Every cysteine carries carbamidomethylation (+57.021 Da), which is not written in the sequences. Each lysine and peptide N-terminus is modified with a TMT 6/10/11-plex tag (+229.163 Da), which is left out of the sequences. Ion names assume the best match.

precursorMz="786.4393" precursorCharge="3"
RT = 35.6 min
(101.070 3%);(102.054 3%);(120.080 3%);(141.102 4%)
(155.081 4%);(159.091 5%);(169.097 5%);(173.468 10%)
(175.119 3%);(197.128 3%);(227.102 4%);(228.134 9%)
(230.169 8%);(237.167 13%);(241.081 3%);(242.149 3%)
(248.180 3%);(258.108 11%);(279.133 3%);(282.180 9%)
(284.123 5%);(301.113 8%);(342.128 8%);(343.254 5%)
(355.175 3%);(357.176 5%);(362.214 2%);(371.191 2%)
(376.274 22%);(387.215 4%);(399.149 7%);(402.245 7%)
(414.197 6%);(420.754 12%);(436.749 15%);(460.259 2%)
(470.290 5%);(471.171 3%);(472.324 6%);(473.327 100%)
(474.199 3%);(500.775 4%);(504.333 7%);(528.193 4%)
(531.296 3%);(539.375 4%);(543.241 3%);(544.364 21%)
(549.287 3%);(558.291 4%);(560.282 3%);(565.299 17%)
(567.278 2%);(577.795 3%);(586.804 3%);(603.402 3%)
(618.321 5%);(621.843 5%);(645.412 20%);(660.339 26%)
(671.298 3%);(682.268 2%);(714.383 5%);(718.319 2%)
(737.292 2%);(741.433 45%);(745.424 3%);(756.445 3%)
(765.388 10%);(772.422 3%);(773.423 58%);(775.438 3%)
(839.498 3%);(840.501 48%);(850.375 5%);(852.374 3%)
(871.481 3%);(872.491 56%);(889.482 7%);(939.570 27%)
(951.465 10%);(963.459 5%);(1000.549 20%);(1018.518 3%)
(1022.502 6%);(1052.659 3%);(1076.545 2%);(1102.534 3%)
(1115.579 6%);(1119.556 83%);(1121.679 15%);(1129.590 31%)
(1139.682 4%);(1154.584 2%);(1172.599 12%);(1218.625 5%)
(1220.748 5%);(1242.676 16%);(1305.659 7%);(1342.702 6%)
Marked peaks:
| m/z | ion |
|---|---|
| 175.119 | y1+ +R |
| 402.245 | y3+ +VQ |
| 618.321 | y5+ +TD |
| 765.388 | y6+ +F |
| 951.465 | y7+ +W |
| 1022.502 | y8+ +A |
| 1119.556 | y9+ +P |
| 560.282 | y9++ |
| 1218.625 | y10+ +V |
| 1305.659 | y11+ +S |
| 343.254 | b1+ +L |
| 539.375 | b3+ +PV |
| 741.433 | b5+ +SD |
| 840.501 | b6+ +V |
| 939.570 | b7+ +V |
| 1052.659 | b8+ +I |
| 1139.682 | b9+ +S |
| 1102.534 | y9-NH3+ |
| 1121.679 | b9-H2O+ |
| 1220.748 | b10-H2O+ |
| 355.175 | int PAW |
| 718.319 | int PAWFTD |
| 101.070 | immonium Q |
| 120.080 | immonium F |
| 159.091 | immonium W |
| 230.169 | cleaved tag |
Peptide: LPVSDVVISVPAWFTDVQR
Probability: 99%
Alternative assignments: nothing close
Elemental formula: C107[13C]4H174N25[15N]O30
Precursor mass error: -1.4 ppm
Bond coverage: 14 of 18
Measured neutral mass: 2356.296 Da
Order not fixed by the main ion series: P2-V3, S4-D5, T15-D16, V17-Q18

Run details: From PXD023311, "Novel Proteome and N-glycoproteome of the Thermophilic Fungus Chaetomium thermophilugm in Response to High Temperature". Sample species: Thermochaetoides thermophila. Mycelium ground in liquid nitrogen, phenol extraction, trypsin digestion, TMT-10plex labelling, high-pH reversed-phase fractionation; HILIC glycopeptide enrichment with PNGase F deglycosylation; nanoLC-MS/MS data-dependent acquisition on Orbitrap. Sample details: strain: CGMCC 3.17990; material: mycelium; medium: CCM medium; time: 3 days growth; temperature: 30, 50 and 55 °C mixed in one TMT set; fraction: 4. Proteins were digested with trypsin. The peptide ions were fragmented by HCD; the mass spectrometer was Q Exactive Plus.